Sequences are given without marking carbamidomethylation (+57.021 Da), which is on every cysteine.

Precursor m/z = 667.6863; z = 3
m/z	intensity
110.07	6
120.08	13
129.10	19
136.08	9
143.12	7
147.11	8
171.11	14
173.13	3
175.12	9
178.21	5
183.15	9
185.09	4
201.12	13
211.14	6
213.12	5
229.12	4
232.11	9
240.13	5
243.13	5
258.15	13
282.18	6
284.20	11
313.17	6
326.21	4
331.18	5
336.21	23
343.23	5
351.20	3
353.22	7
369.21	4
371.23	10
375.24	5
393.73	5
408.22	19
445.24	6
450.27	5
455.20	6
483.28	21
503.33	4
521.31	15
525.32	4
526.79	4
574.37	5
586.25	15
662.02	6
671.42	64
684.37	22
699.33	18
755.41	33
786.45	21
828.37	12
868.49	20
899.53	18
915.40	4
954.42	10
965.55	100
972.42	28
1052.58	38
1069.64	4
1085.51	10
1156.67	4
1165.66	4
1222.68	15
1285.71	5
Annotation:
imm(F)	120.08
y(1)-H2O	129.10
imm(Y)	136.08
y(1)	147.11
internal PLA	282.18
y(3)	351.20
internal SPLA	369.21
y(4)	408.22
internal PLAY	445.24
y(9)(2+)	483.28
y(5)	521.31
y(10)(2+)	526.79
parent-NH3(3+)	662.02
y(6)	684.37
y(7)	755.41
y(8)	868.49
y(9)	965.55
y(10)	1052.58
Interpretation: ERVKS(+79.97)LGVSPLAYIGGFK (fairly high, 90%) / ERVKSLGVS(+79.97)PLAYIGGFK (very low, 10%)
Localization is not certain.
Modifications: phosphorylation on S5; Calculated mass: 2000.0496 Da; Precursor mass error: -6.3 ppm; Order not fixed by the main ion series: E1-V8, G16-F17

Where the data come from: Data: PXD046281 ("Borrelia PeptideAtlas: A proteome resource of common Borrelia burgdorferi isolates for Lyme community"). Species: Borreliella burgdorferi.